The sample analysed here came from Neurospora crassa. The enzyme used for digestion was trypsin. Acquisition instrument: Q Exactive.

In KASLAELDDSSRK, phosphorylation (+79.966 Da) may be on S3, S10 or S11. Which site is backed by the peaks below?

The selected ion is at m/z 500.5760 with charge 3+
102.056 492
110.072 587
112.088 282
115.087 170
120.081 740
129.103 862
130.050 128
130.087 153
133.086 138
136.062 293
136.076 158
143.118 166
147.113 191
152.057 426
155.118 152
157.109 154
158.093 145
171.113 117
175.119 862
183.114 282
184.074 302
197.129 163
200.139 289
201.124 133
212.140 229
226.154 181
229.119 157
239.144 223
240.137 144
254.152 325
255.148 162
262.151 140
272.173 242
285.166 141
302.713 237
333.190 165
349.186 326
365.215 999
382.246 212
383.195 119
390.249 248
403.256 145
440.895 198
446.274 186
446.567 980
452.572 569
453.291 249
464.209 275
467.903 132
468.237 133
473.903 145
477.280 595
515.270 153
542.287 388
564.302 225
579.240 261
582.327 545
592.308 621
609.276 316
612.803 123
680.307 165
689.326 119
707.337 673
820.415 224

The modification is located at S3, i.e. KAS[+79.9663]LAELDDSSRK. The evidence from y_4 at 477.280, y_5 at 592.308 and y_6 at 707.337 fits S3 and not S10. Modification at S3 explains y_4 at 477.280, y_5 at 592.308 and y_6 at 707.337; modification at S11 does not.

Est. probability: 99%
Peak identities: 102.06 (immonium E), 112.09 (immonium R-NH3), 129.10 (y_1-H2O), 130.09 (y_1-NH3), 147.11 (y_1), 183.11 (b_2-NH3), 184.07 (b_3++), 200.14 (b_2), 239.14 (y_4++), 382.25 (b_4-H3PO4), 390.25 (y_3), 453.29 (b_5-H3PO4), 477.28 (y_4), 582.33 (b_6-H3PO4), 592.31 (y_5), 680.31 (b_6), 689.33 (y_6-H2O), 707.34 (y_6), 820.42 (y_7)